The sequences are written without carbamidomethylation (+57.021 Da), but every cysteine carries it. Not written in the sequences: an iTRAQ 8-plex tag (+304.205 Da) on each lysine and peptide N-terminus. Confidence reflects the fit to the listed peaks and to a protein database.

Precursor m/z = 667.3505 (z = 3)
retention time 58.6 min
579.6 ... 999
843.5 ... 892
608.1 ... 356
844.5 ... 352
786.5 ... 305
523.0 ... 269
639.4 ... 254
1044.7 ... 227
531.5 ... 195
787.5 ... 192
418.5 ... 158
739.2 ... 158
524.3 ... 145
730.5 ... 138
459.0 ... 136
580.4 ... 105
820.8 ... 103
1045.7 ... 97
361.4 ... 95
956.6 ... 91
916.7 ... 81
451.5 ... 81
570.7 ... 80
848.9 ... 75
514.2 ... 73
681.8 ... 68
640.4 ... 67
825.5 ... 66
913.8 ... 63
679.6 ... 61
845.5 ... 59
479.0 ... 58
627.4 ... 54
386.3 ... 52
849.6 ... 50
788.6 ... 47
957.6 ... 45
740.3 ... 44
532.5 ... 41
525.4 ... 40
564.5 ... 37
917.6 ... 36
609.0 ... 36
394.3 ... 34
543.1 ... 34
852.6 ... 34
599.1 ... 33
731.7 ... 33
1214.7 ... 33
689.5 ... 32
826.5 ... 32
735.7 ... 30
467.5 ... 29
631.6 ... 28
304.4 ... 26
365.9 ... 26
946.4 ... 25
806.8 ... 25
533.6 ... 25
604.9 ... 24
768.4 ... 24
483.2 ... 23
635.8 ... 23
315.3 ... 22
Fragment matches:
m/z 304.4: y2
m/z 361.4: y3
m/z 418.5: b1
m/z 459.0: b6(2+)
m/z 479.0: y8(2+)
m/z 523.0: b7(2+)
m/z 524.3: y4
m/z 525.4: y4 isotope
m/z 531.5: b2
m/z 532.5: b2 isotope
m/z 543.1: y9(2+)
m/z 579.6: b8(2+)
m/z 608.1: b9(2+)
m/z 631.6: a3
m/z 639.4: y5
m/z 640.4: y5 isotope
m/z 730.5: b4
m/z 731.7: b4 isotope
m/z 735.7: y13(2+)
m/z 739.2: b11(2+)
m/z 768.4: y6-H2O
m/z 786.5: y6
m/z 820.8: b12(2+)
m/z 825.5: y7-H2O
m/z 826.5: y7-H2O isotope
m/z 843.5: y7
m/z 844.5: y7 isotope
m/z 913.8: b14(2+)
m/z 916.7: b6
m/z 917.6: b6 isotope
m/z 956.6: y8
m/z 957.6: y8 isotope
m/z 1044.7: b7
m/z 1045.7: b7 isotope
Ranked matches:
1) LIQAGEQLGFDYGER [0.99]
PTMs: only the fixed ones
Chemical formula: C82[13C]7H138N23[15N]O28
Calculated monoisotopic mass: 1999.0318 Da
Error: -1.0 ppm
Share of listed intensity explained: 79%
Residues the ladder does not order: Q3-A4, G5-E6

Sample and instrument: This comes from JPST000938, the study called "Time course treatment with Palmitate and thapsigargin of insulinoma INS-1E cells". The origin of the sample is Rattus rattus. Sample conditions: material: INS-1E insulinoma cells; strain: INS-1E. Proteins were subjected to digestion with trypsin. The instrument in this experiment was LTQ Orbitrap Velos; ions were fragmented by CID. Fragments were measured at unit resolution, so match them within 0.5 m/z.